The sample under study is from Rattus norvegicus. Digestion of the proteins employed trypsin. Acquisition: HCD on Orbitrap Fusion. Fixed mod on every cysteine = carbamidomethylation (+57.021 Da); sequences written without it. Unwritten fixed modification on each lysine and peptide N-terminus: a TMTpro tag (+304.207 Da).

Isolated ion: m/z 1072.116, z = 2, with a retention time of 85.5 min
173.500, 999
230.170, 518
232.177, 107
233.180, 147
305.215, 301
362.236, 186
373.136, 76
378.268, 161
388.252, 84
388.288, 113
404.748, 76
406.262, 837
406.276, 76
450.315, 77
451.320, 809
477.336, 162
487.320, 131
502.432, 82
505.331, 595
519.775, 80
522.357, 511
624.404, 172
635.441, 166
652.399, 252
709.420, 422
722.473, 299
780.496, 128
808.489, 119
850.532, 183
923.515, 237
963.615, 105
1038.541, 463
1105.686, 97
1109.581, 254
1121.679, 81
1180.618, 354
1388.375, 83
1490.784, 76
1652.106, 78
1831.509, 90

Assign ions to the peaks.
451.320 -> y1 +K, 522.357 -> y2 +A, 635.441 -> y3 +L, 722.473 -> y4 +S, 850.532 -> y5 +Q, 963.615 -> y6 +L, 1105.686 -> y8 +AA, 406.262 -> b1 +T, 505.331 -> b2 +V, 652.399 -> b3 +F, 709.420 -> b4 +G, 808.489 -> b5 +V, 923.515 -> b6 +D, 1038.541 -> b7 +D, 1109.581 -> b8 +A, 1180.618 -> b9 +A, 487.320 -> b2-H2O, 1490.784 -> b12-H2O, 378.268 -> a1, 477.336 -> a2, 624.404 -> a3, 780.496 -> a5, 373.136 -> int DDAA, 305.215 -> intact tag

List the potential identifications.
TVFGVDDAALQSLAK
How sure: 0.99